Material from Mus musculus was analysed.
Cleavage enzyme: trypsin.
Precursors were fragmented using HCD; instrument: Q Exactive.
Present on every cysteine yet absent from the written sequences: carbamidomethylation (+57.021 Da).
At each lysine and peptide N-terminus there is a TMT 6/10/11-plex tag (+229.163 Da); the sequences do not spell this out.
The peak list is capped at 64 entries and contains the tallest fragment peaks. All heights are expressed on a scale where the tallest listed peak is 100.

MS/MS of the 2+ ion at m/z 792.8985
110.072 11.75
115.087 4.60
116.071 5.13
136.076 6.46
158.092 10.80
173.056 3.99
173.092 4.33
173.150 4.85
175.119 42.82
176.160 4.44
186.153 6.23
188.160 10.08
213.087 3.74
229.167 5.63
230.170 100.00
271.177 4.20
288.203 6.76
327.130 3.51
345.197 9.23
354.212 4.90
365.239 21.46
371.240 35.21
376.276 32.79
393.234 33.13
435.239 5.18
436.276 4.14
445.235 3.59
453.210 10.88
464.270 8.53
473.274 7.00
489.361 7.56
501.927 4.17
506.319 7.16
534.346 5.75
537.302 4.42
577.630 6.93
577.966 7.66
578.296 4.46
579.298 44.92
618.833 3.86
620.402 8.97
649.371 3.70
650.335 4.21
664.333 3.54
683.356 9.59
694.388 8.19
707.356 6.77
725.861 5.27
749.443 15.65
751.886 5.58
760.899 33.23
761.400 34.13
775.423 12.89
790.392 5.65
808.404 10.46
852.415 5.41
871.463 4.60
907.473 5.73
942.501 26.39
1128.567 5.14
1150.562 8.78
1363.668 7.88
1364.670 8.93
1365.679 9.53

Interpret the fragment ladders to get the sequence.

The precursor is at m/z 792.8985, its charge is 2+, and its neutral mass is 1583.782 Da.

y series, read from the C-terminus, beginning at water plus a proton (19.018):
y1 175.119: +156.101 = R
y2 288.203: +113.084 = L/I
y3 435.239: +147.036 = M(+15.99)
Taking the last y ion from MH+ leaves 1149.55 = a stretch that the mass alone does not identify

b series, N-terminal end first, starting from the mass of a proton (1.007):
b1 393.234: +392.227 = Y with the terminal +229.16
b2 464.270: +71.036 = A
b3 579.298: +115.028 = D
b4 650.335: +71.037 = A
b5 707.356: +57.021 = G
b6 808.404: +101.048 = T
b7 907.473: +99.069 = V
b9 1150.562: +243.089 = a gap consistent with D + Q, or E + N, or G + W
Step from the final b ion to the whole peptide (MH+ - H2O): 416.22 = a stretch that the mass alone does not identify

From these steps alone: YADAGTV[243.089]M[+15.9949]LR. L = Leu or Ile.

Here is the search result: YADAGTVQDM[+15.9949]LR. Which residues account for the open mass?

243.089 Da is QD, whose residues add up to 243.086.
The peptide's calculated mass is 1583.782 Da.

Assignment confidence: confident
Interpreted peaks: 136.076 -> immonium Y, 158.092 -> y1-17, 175.119 -> y1, 230.170 -> cleaved tag, 271.177 -> y2-17, 288.203 -> y2, 365.239 -> a1, 371.240 -> y3-64, 393.234 -> b1, 435.239 -> y3, 436.276 -> a2, 464.270 -> b2, 579.298 -> b3, 650.335 -> b4, 707.356 -> b5, 760.899 -> precursor-64^2, 761.400 -> precursor-64^2 13C, 790.392 -> b6-18, 808.404 -> b6, 871.463 -> y8-64, 907.473 -> b7, 942.501 -> y9-64, 1128.567 -> y11-64, 1150.562 -> b9